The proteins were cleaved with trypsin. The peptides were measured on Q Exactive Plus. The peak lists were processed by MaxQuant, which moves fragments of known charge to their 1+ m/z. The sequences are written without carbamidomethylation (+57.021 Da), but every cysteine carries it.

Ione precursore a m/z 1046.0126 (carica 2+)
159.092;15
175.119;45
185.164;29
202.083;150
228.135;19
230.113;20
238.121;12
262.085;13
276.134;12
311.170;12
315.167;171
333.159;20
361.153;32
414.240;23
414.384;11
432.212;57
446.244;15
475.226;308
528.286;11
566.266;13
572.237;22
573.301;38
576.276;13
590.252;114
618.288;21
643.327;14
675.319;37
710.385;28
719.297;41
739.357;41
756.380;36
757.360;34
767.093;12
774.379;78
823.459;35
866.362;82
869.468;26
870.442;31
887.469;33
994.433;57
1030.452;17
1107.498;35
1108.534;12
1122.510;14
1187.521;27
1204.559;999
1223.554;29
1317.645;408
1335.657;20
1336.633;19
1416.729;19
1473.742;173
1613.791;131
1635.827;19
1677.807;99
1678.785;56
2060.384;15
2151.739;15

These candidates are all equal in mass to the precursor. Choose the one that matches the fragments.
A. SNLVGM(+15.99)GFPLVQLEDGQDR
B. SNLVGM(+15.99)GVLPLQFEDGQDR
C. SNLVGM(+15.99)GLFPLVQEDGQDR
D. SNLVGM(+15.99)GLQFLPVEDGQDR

B. Matched ions (b and y): 12 for A, 19 for B, 12 for C and 12 for D.

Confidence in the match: near certain, 99%
Annotation:
  175.119 y1
  202.083 b2
  228.135 int(NL)
  262.085 int(GM(+15.99)G)
  276.134 int(QF)
  315.167 b3
  361.153 int(VGM(+15.99)G)
  414.240 b4
  475.226 y4
  572.237 y5-H2O
  590.252 y5
  618.288 b6
  675.319 b7
  710.385 b8-CH4SO
  719.297 y6
  756.380 b8-H2O
  757.360 b8-NH3
  774.379 b8
  866.362 y7
  869.468 b9-H2O
  870.442 b9-NH3
  887.469 b9
  994.433 y8
  1107.498 y9
  1187.521 y10-NH3
  1204.559 y10
  1317.645 y11
  1416.729 y12
  1473.742 y13
  1613.791 y15-CH4SO
  1677.807 y15